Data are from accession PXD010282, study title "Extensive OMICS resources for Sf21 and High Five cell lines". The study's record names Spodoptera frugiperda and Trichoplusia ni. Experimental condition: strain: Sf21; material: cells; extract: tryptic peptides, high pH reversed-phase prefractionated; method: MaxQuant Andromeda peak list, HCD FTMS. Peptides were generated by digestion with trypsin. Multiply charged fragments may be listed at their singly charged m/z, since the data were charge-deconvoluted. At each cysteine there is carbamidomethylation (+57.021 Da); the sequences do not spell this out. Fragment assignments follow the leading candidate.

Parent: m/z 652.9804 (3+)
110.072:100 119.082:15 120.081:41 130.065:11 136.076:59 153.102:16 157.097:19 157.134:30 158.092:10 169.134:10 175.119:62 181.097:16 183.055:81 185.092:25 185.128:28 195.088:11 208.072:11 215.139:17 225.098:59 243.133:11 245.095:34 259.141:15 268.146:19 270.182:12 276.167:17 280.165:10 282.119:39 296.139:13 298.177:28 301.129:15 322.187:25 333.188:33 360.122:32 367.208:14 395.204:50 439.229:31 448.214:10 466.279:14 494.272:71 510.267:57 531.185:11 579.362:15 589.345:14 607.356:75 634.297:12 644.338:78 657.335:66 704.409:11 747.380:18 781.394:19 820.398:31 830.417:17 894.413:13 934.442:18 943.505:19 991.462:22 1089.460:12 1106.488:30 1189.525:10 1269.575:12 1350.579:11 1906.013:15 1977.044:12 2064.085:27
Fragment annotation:
  175.119 y1 +R
  276.167 y2 +T
  439.229 y3 +Y
  510.267 y4 +A
  657.335 y5 +F
  820.398 y6 +Y
  934.442 y7 +N
  991.462 y8 +G
  1106.488 y9 +D
  1350.579 y11 +PM(ox)
  225.098 b2 +SH
  282.119 b3 +G
  395.204 b4 +L
  494.272 b5 +V
  607.356 b6 +L
  704.409 b7 +P
  158.092 y1-NH3
  259.141 y2-NH3
  1089.460 y9-NH3
  1189.525 y10-CH4SO
  589.345 b6-H2O
  367.208 a4
  466.279 a5
  579.362 a6
  195.088 int(HG)
  245.095 int(PM(ox))
  270.182 int(GLV)
  360.122 int(PM(ox)D)
  531.185 int(PM(ox)DGN)
  110.072 H immonium
  120.081 F immonium
  136.076 Y immonium
Candidates: {"SHGLVLPM(ox)DGNYFAYTR": 0.99}
PTMs: oxidation on M8
Calculated monoisotopic mass: 1955.9200 Da
Backbone bonds with an ion: 15 of 16
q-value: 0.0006
From protein: Aldehyde dehydrogenase, mitochondrial (LOC118273932, A0A2H1VQY3)
Protein positions: 150-166